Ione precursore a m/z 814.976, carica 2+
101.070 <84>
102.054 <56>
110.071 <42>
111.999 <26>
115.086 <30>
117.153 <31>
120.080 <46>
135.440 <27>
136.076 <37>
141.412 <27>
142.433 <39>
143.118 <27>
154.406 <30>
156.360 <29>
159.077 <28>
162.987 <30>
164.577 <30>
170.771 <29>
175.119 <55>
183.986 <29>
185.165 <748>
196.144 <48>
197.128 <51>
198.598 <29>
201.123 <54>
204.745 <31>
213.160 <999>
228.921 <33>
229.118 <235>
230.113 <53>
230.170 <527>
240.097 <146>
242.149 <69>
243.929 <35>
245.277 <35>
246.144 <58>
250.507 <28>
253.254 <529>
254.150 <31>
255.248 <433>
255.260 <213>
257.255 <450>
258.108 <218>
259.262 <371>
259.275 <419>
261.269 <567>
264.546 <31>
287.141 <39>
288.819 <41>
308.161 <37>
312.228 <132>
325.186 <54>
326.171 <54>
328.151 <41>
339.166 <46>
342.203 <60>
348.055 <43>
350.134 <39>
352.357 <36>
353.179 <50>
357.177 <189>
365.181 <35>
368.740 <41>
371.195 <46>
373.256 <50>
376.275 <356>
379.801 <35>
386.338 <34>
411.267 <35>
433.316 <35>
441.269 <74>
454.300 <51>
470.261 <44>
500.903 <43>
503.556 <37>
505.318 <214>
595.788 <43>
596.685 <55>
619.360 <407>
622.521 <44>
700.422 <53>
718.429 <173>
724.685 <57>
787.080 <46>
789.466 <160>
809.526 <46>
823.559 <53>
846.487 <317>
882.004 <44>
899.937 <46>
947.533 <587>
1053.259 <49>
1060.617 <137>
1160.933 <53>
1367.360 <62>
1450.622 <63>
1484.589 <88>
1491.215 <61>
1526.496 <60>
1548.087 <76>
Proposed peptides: {"VLVEQLTGAVNEK(+229.16)": "very strong, 99%"}
Modified residues: a TMT 6/10/11-plex tag on K13
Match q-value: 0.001
Protein match: Cystatin-A/B (MGAL_10B028728, A0A8B6BWY3)
Organism: Mytilus galloprovincialis
Order not shown by the fragments: V1-L2
Peaks accounted for:
376.275 y1
505.318 y2
619.360 y3
718.429 y4
789.466 y5
846.487 y6
947.533 y7
1060.617 y8
213.160 b2
312.228 b3
441.269 b4
700.422 y4-H2O
185.165 a2
230.113 int(TGA)
339.166 int(VEQ-H2O)
342.203 int(LVE)
357.177 int(VEQ)
470.261 int(LVEQ)
101.070 imm. Q
102.054 imm. E
230.170 cleaved tag

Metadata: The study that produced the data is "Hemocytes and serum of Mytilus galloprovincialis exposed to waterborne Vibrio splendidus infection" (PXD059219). Species sampled: Mytilus galloprovincialis. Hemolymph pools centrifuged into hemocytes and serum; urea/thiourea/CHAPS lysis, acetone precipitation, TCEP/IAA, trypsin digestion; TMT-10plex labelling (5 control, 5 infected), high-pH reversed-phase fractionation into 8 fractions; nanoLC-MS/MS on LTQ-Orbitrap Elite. Experimental condition: run type: fraction series; material: hemocytes; tmt mix: 5 control and 5 Vibrio splendidus infected pools; fraction: high pH fraction 4. Cleavage enzyme: trypsin. Mass spectrometer: LTQ Orbitrap Elite.